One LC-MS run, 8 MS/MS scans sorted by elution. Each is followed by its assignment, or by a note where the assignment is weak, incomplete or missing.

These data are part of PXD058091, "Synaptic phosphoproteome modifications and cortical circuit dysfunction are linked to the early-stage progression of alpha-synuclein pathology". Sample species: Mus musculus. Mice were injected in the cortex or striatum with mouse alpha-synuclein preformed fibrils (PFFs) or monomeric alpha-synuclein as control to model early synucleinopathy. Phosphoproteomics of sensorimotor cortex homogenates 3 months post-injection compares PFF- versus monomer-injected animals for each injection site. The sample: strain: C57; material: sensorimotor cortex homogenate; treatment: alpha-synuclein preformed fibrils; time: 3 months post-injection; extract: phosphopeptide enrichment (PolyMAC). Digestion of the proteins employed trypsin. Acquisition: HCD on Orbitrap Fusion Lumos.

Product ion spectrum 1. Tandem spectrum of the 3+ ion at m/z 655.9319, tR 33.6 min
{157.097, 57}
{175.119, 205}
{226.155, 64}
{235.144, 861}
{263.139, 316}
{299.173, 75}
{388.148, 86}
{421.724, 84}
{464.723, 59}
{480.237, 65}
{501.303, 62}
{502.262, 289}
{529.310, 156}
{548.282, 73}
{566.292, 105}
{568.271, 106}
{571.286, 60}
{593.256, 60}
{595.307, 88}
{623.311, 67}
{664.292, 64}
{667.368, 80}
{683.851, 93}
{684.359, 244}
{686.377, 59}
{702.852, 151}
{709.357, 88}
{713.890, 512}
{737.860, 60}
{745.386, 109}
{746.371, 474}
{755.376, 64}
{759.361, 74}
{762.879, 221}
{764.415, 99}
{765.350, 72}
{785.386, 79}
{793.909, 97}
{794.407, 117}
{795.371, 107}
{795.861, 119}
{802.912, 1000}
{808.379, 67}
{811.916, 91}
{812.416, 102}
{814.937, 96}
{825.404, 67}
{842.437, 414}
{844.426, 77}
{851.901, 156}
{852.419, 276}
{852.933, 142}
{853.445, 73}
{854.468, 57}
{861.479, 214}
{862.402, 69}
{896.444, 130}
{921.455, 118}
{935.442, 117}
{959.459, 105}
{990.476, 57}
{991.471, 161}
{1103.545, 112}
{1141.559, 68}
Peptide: S[Phospho]MSDPKPLS[Phospho]PTADESSR picked at isotope +1
Estimated confidence: low, 45%
Not ruled out: SMS[Phospho]DPKPLS[Phospho]PTADESSR picked at isotope +1, low, 40%
Peak annotations, taking the likeliest candidate: [(175.119, "y1"), (571.286, "y11-H3PO4^2"), (593.256, "y5"), (664.292, "y6"), (683.851, "y13-H3PO4^2"), (684.359, "y13-H3PO4^2+i"), (765.350, "y7"), (862.402, "y8"), (1141.559, "y11-H3PO4")]

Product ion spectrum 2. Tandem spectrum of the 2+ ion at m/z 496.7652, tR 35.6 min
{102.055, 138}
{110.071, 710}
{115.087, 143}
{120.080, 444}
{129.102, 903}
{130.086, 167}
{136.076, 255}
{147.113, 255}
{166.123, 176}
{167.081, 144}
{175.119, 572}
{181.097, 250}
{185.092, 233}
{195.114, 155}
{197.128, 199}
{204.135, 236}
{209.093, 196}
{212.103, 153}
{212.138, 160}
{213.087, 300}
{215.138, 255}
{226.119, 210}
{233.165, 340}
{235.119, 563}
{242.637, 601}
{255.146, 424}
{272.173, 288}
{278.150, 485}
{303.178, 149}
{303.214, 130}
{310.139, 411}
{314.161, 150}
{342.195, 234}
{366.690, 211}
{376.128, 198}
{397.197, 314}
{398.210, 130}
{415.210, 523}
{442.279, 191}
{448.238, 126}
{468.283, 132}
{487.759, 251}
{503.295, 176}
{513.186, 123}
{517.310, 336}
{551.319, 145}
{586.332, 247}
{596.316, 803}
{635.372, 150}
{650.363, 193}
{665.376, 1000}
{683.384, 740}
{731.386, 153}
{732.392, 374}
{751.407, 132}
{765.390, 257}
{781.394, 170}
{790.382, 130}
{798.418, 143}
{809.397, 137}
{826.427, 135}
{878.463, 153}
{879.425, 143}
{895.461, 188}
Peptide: PPDPSGGLPR
Estimated confidence: very high, 99%
Peak annotations: [(175.119, "y1"), (195.114, "b2"), (255.146, "y2-NH3"), (272.173, "y2"), (310.139, "b3"), (342.195, "y7^2"), (442.279, "y4"), (448.238, "y9^2"), (487.759, "precursor-H2O^2"), (586.332, "y6"), (665.376, "y7-H2O"), (683.384, "y7"), (781.394, "y8-NH3"), (798.418, "y8"), (895.461, "y9")]

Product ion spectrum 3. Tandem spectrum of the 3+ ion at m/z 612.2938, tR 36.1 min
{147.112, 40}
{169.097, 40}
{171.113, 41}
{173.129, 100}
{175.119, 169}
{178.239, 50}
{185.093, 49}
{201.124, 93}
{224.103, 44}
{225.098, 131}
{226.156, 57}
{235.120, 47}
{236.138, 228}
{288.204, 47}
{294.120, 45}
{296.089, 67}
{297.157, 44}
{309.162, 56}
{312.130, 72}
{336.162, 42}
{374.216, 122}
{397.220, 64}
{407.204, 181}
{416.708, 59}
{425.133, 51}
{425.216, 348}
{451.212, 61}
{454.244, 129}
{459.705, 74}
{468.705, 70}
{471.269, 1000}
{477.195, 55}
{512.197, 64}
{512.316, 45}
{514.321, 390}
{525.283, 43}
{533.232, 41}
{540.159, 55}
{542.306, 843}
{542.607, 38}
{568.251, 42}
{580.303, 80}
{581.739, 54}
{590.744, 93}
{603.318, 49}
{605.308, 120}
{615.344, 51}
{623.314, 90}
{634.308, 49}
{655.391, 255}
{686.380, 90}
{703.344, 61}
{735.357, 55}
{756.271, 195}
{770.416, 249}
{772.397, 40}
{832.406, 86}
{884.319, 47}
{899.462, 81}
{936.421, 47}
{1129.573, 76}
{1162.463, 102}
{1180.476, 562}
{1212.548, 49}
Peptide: HSSLPTES[Dehydrated]DEDIAPAQR
Estimated confidence: low, 50%
Not ruled out: HSSLPTE[Dehydrated]SDEDIAPAQR, very low, 20%; HSSLPTESD[Dehydrated]EDIAPAQR, very low, 15%
Peak annotations, taking the likeliest candidate: [(169.097, "internal AP"), (173.129, "internal SL-CO"), (175.119, "y1"), (201.124, "internal SL"), (225.098, "b2"), (236.138, "y4^2"), (294.120, "b3-H2O"), (297.157, "internal PAQ"), (312.130, "b3"), (374.216, "y3"), (397.220, "a4"), (407.204, "b4-H2O"), (425.216, "b4"), (454.244, "y4-NH3"), (459.705, "b9-H2O^2"), (468.705, "b9^2"), (471.269, "y4"), (512.197, "internal PTES[Dehydrated]D"), (525.283, "y5-NH3"), (533.232, "b10^2"), (542.306, "y5"), (581.739, "b11-H2O^2"), (590.744, "b11^2"), (605.308, "b6-H2O"), (623.314, "b6"), (655.391, "y6"), (770.416, "y7"), (899.462, "y8"), (1162.463, "b11-H2O"), (1180.476, "b11"), (1212.548, "y11")]

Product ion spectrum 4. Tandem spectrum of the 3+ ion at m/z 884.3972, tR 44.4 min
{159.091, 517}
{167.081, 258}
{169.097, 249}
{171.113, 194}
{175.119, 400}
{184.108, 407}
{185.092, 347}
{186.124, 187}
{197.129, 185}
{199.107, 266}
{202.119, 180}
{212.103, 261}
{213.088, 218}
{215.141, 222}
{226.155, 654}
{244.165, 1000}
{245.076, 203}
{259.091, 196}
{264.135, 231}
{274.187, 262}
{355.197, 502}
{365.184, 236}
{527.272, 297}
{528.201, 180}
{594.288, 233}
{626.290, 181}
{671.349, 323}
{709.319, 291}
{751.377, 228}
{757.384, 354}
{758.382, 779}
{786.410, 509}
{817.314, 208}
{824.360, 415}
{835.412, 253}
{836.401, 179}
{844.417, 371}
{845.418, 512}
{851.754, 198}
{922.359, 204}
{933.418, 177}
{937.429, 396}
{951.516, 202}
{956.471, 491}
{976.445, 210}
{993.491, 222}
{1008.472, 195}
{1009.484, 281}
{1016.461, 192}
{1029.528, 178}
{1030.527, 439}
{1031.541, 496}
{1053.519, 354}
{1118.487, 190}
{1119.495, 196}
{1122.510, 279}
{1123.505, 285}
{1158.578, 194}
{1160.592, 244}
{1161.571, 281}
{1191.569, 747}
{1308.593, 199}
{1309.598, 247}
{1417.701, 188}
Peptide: LTNPKS[Phospho]PDPDPTGQNALDDSAASMK picked at isotope +1
Estimated confidence: moderate, 75%
Peak annotations: [(197.129, "b2-H2O"), (215.141, "b2"), (365.184, "y3"), (594.288, "y6"), (709.319, "y7"), (824.360, "y8"), (933.418, "b8"), (937.429, "y9"), (1008.472, "y10"), (1009.484, "y10+i"), (1122.510, "y11"), (1123.505, "y11+i")]

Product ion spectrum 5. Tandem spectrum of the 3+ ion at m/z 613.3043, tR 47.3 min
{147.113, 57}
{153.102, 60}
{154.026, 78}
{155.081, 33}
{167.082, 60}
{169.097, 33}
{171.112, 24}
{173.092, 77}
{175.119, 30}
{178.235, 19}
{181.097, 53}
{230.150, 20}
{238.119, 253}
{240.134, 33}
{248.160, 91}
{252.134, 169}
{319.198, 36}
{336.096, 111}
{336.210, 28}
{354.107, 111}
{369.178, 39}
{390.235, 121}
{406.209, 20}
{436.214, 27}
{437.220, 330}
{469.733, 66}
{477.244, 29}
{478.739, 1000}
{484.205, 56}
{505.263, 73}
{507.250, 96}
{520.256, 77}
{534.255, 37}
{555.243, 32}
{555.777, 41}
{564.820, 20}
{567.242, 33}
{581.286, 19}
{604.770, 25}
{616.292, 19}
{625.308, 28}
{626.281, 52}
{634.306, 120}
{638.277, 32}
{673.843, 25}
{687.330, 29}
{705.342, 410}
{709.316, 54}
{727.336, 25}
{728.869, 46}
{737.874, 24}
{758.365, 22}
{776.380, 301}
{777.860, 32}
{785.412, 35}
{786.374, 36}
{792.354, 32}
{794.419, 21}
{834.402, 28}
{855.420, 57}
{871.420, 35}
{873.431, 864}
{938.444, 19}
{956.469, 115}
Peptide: no peptide assigned

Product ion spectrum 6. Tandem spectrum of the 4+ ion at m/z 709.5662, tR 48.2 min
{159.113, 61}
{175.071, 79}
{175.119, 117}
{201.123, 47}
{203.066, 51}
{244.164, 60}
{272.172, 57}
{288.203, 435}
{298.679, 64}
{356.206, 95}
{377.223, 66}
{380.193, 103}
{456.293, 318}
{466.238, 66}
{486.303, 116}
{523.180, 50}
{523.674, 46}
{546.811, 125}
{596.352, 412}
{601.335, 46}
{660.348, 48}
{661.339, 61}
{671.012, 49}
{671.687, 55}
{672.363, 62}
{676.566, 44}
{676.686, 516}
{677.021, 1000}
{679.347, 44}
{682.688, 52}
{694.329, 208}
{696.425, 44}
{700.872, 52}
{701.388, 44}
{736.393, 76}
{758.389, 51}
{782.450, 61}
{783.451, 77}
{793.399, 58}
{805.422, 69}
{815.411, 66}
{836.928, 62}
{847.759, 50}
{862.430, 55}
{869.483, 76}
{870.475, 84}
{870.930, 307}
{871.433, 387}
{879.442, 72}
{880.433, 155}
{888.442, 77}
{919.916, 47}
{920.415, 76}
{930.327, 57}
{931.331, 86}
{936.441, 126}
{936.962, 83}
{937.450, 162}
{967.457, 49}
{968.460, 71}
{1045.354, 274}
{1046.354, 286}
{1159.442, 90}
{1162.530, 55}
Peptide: QNSLEY[Phospho]M[Oxidation]DQNDDRLKSEADTLPR picked at isotope +1
Estimated confidence: moderate, 70%
Not ruled out: QNS[Phospho]LEYM[Oxidation]DQNDDRLKSEADTLPR picked at isotope +1, very low, 20%
Peak annotations, taking the likeliest candidate: [(175.119, "y1"), (272.172, "y2"), (486.303, "y4"), (601.335, "y5"), (672.363, "y6"), (700.872, "y12^2"), (758.389, "y13^2"), (815.411, "y14^2"), (870.930, "y15-NH3^2"), (871.433, "y15-NH3^2+i"), (879.442, "y15^2"), (888.442, "y8"), (936.962, "y16^2")]

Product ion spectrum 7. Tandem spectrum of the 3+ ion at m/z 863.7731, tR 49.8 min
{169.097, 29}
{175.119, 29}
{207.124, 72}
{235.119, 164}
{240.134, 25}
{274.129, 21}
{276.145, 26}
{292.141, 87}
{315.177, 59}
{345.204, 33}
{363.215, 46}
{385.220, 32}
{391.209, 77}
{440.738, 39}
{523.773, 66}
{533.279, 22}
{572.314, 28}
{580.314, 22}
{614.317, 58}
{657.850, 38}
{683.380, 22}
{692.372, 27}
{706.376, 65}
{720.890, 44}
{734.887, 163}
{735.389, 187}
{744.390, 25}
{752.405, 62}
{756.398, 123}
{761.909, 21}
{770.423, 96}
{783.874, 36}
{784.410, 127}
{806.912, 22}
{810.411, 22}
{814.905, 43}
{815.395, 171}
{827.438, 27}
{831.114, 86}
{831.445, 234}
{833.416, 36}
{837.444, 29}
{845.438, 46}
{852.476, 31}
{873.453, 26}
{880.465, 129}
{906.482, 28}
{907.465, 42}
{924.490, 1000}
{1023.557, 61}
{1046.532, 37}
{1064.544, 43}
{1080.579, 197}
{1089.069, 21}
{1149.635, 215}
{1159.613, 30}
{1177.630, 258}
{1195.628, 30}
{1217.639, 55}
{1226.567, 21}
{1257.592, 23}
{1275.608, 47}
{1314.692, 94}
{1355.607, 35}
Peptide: ASRPLSAS[Phospho]QPSLPHGVPAPSPAASAR
Estimated confidence: high, 90%
Not ruled out: ASRPLSASQPS[Phospho]LPHGVPAPSPAASAR, very low, 5%
Peak annotations, taking the likeliest candidate: [(169.097, "internal PA"), (175.119, "y1"), (207.124, "internal PH-CO"), (235.119, "internal PH"), (240.134, "internal PAA"), (292.141, "internal PHG"), (315.177, "b3"), (391.209, "internal PHGV"), (440.738, "b9-H3PO4^2"), (572.314, "y6"), (657.850, "y14^2"), (683.380, "b7"), (706.376, "b14-H3PO4^2"), (734.887, "b15-H3PO4^2"), (735.389, "b15-H3PO4^2+i"), (752.405, "b8-H3PO4"), (756.398, "y8"), (783.874, "b15^2"), (810.411, "y9-NH3"), (827.438, "y9"), (831.114, "precursor-H3PO4^3"), (831.445, "precursor-H3PO4^3+i"), (833.416, "b16^2"), (880.465, "b9-H3PO4"), (906.482, "y10-H2O"), (907.465, "y10-NH3"), (924.490, "y10"), (1023.557, "y11"), (1064.544, "b11-H3PO4"), (1080.579, "y12"), (1089.069, "y23-H3PO4^2"), (1177.630, "b12-H3PO4"), (1217.639, "y13"), (1257.592, "b12-H2O"), (1275.608, "b12"), (1314.692, "y14")]

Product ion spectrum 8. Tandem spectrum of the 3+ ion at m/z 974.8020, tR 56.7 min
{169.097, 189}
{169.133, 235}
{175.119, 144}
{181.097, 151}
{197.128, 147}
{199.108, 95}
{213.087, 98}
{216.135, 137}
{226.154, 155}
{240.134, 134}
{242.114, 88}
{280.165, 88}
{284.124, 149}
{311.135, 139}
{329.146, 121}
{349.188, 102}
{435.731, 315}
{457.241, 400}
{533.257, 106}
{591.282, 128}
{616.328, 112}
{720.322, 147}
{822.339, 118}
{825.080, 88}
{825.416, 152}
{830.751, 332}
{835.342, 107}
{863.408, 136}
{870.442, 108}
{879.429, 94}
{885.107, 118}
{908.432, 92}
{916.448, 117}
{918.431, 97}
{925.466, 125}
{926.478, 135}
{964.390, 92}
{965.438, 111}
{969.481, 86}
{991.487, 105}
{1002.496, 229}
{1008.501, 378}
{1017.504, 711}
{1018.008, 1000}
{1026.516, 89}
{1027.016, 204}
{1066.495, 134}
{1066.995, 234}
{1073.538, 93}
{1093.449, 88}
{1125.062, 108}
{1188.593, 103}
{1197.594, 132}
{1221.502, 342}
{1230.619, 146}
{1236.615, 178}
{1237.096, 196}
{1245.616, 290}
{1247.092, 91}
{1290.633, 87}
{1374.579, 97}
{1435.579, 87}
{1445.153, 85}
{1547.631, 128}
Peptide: GLYPGSSKPSPIYISSYSS[Phospho]PAREQNR picked at isotope +1
Estimated confidence: moderate, 75%
Not ruled out: GLYPGSSKPSPIYISSYS[Phospho]SPAREQNR picked at isotope +1, very low, 10%
Peak annotations, taking the likeliest candidate: [(175.119, "y1"), (242.114, "internal PGS"), (329.146, "internal PGSS"), (435.731, "y7^2"), (457.241, "internal PGSSK"), (863.408, "y23^3"), (925.466, "y16-H3PO4^2"), (965.438, "y16-H2O^2"), (1017.504, "y18-H3PO4^2"), (1018.008, "y18-H3PO4^2+i"), (1026.516, "y9-H3PO4"), (1066.495, "y18^2"), (1066.995, "y18^2+i"), (1125.062, "y20-H3PO4^2"), (1245.616, "y23-H3PO4^2"), (1374.579, "y11")]